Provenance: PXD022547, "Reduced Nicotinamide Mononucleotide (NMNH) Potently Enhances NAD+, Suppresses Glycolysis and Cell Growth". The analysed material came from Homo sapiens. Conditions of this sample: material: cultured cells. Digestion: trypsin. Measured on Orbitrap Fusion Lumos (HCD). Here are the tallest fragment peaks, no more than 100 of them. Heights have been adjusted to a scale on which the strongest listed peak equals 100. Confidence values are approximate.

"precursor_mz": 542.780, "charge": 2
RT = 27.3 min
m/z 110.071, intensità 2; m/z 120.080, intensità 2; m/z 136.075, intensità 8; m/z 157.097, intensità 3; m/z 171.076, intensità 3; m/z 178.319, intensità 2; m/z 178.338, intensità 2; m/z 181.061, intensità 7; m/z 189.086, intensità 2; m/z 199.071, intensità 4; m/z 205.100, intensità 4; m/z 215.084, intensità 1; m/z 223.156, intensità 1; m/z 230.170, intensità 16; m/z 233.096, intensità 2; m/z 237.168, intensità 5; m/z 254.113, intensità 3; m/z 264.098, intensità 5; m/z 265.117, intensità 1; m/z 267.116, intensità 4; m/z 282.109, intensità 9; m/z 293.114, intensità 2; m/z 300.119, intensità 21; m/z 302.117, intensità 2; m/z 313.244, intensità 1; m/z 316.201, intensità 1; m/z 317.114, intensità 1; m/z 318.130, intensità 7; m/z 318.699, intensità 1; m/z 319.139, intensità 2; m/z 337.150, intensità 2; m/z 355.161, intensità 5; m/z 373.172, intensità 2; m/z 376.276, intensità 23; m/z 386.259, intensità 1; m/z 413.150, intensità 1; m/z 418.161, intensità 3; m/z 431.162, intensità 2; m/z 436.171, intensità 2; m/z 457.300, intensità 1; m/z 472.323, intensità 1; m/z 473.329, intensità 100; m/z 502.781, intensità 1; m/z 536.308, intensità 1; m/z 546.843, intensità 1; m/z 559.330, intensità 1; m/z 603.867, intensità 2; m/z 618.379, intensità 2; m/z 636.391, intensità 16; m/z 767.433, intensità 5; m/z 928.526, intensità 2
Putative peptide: ESTMYPK[TMT6plex] (high)
Mods: a TMT 6/10/11-plex tag on K7
Elemental formula: C45[13C]4H78N9[15N]O15S
Theoretical neutral mass: 1083.5473 Da
Cleavages seen: 4 of 6
Organism: Homo sapiens
Measured neutral mass: 1083.545 Da
Residues whose order the peaks leave open: E1-T3
Assignments:
Imm-Y: 136.075
a2: 189.086
b2-H2O: 199.071
internal TM-CO: 205.100
internal TM-H2O: 215.084
intact tag: 230.170
internal TM: 233.096
b3-H2O: 300.119
b3: 318.130
y1: 376.276
b4-H2O: 431.162
y2: 473.329
y3-H2O: 618.379
y3: 636.391
y4: 767.433